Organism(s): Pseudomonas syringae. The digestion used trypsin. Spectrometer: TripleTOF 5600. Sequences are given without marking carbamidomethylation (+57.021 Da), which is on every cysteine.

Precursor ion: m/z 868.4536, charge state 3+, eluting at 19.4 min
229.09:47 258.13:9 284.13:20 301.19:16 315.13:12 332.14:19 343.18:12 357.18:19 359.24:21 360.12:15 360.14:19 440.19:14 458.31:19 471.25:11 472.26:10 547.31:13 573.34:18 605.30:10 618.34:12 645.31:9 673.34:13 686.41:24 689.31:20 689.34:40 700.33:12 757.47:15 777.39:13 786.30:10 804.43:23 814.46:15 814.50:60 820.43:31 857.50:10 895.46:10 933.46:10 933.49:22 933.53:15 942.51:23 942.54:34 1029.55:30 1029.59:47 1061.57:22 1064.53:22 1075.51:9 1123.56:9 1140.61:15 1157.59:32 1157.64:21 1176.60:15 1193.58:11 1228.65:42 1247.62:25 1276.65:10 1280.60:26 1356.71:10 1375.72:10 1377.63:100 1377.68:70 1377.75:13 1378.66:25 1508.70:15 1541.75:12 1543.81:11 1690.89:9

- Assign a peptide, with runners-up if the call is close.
  KNEVTTFLQDAQAQSQGALDVALR [confident, 99%]

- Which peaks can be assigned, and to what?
  - 359.24: y3
- 458.31: y4
- 573.34: y5
- 686.41: y6
- 757.47: y7
- 942.54: y9
- 1029.55: y10
- 1157.64: y11
- 1228.65: y12
- 1356.71: y13
- 471.25: b4
- 673.34: b6
- 820.43: b7
- 933.49: b8
- 1061.57: b9
- 1176.60: b10
- 1247.62: b11
- 1140.61: y11-NH3
- 1064.53: b20-H2O^2

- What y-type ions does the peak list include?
  y3, y4, y5, y6, y7, y9, y10, y11, y12 and y13.

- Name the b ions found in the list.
  b4, b6, b7, b8, b9, b10 and b11.

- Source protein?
  Sugar ABC transporter substrate-binding protein (BW686_04110, A0A244EVK6), residues 259 to 282.

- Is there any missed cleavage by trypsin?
  Yes; the enzyme missed 1, after K1.